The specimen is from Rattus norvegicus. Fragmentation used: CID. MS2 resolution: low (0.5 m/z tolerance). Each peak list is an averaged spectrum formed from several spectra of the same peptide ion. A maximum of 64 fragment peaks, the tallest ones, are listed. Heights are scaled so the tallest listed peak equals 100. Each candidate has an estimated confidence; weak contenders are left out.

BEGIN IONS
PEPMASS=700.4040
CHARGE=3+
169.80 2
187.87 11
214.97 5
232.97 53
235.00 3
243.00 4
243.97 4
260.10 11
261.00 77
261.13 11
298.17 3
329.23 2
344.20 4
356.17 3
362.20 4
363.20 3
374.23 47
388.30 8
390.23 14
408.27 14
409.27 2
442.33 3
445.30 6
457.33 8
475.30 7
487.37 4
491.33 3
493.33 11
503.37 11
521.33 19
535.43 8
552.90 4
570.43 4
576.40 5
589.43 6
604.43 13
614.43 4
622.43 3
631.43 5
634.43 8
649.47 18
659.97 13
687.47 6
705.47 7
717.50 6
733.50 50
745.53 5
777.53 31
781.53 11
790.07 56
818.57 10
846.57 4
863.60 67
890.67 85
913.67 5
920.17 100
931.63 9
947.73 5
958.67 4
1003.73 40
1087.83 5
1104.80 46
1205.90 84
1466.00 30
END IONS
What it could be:
1. MELFLFLTTILQNFKLK [99%]
Modifications: none | Chemical formula: C102H163N21O24S | Calculated monoisotopic mass: 2098.1901 Da | Bond coverage: 13 of 16 | Residues the ladder does not order: M1-E2, K15-K17
Explained peaks: b3^2+ 187.87 | b2 261.13 | b3-H2O 356.17 | b3 374.23 | y3 388.30 | a4 493.33 | b4-H2O 503.37 | b4 521.33 | y4 535.43 | y9^2+ 552.90 | y5-H2O 631.43 | b5 634.43 | y5 649.47 | y11^2+ 659.97 | y12^2+ 733.50 | y6 777.53 | b6 781.53 | y13^2+ 790.07 | y14^2+ 863.60 | y7 890.67 | y15^2+ 920.17 | y8 1003.73 | y9-NH3 1087.83 | y9 1104.80 | y10 1205.90 | y12 1466.00